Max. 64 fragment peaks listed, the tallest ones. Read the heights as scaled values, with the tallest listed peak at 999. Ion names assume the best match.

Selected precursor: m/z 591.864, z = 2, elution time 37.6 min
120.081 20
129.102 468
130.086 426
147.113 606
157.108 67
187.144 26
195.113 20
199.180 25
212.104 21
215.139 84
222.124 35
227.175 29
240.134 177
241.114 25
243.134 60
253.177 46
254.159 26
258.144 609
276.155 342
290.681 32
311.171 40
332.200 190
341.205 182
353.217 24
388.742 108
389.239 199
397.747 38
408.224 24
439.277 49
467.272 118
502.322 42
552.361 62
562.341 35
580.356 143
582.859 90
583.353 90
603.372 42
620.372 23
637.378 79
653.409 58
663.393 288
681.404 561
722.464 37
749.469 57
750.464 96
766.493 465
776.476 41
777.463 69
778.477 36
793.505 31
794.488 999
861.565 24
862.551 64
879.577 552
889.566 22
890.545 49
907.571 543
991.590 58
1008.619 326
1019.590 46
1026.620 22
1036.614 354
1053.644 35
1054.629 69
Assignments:
147.113	y1
276.155	y2
389.239	y3
502.322	y4
603.372	y5
1026.620	y9
254.159	b2
467.272	b4
580.356	b5
290.681	b5++
681.404	b6
341.205	b6++
794.488	b7
397.747	b7++
907.571	b8
1036.614	b9
129.102	y1-H2O
130.086	y1-NH3
258.144	y2-H2O
562.341	b5-H2O
663.393	b6-H2O
332.200	b6-H2O++
776.476	b7-H2O
777.463	b7-NH3
388.742	b7-H2O++
889.566	b8-H2O
890.545	b8-NH3
1019.590	b9-NH3
439.277	a4
552.361	a5
653.409	a6
766.493	a7
879.577	a8
1008.619	a9
582.859	precursor-H2O++
583.353	precursor-NH3++
187.144	int(IT-CO)
199.180	int(LL-CO)
212.104	int(PN)
215.139	int(IT)
227.175	int(LL)
243.134	int(LE)
311.171	int(PNV)
What it could be:
- RPNVITLLEK (0.99)
Modified residues: none
Calculated monoisotopic mass: 1181.7132 Da
Backbone bonds with an ion: 8 of 9
Neutral mass: 1181.713 Da
Residues whose order the peaks leave open: N3-V4

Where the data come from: Conditions of this sample: run type: standard. Dissociation method: HCD. Source: synthetic peptides.